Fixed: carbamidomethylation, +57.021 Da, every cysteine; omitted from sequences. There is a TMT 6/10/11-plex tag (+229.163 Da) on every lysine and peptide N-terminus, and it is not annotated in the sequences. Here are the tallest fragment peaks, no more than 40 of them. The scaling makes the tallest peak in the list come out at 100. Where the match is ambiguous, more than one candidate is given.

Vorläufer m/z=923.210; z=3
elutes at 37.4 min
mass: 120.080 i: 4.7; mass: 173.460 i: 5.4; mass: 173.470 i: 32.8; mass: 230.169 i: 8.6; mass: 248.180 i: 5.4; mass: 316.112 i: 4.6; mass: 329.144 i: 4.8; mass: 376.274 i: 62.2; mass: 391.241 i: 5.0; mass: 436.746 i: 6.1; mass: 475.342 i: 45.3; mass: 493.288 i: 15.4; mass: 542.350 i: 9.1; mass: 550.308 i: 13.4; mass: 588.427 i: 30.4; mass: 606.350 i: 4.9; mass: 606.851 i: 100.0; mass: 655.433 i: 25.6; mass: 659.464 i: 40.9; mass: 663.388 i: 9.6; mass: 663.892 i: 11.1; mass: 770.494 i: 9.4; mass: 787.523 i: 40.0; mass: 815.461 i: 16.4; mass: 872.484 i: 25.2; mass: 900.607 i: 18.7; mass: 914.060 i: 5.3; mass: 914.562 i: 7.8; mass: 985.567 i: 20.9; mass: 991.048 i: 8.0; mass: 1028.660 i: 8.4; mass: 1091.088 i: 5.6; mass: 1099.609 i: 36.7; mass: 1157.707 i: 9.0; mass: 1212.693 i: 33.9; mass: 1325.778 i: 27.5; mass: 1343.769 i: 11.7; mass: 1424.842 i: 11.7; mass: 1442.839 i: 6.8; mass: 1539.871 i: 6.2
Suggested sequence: LAQICGLNLIVDAEQLQALVK (prob. 99%)
PTMs: only the fixed ones
Matched intensity: 71%
Backbone bonds with an ion: 18 of 20
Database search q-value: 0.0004
Protein: Clathrin heavy chain (CTHT_0072960, G0SHQ1)
Position in protein: 1276-1296
Precursor neutral mass: 2766.608 Da
Residues the ladder does not order: L1-Q3
Annotated peaks:
- 230.17: cleaved tag
- 316.11: DAE internal
- 329.14: AEQ internal
- 376.27: y1
- 475.34: y2
- 542.35: b3
- 588.43: y3
- 655.43: b4
- 659.46: y4
- 663.39: y10-H2O 2+
- 663.89: y10-H2O 2+ iso1
- 770.49: y5-NH3
- 787.52: y5
- 815.46: b5
- 872.48: b6
- 900.61: y6
- 985.57: b7
- 1028.66: y7
- 1099.61: b8
- 1157.71: y8
- 1212.69: b9
- 1325.78: b10
- 1343.77: y10
- 1424.84: b11
- 1442.84: y11
- 1539.87: b12

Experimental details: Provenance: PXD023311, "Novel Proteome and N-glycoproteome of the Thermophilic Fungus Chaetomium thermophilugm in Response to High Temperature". Taxonomy: Thermochaetoides thermophila. Experimental condition: strain: CGMCC 3.17990; material: mycelium; medium: CCM medium; time: 3 days growth; temperature: 30, 50 and 55 °C mixed in one TMT set; fraction: 2. The proteins were cleaved with trypsin. Precursors were fragmented using HCD; instrument: Q Exactive Plus.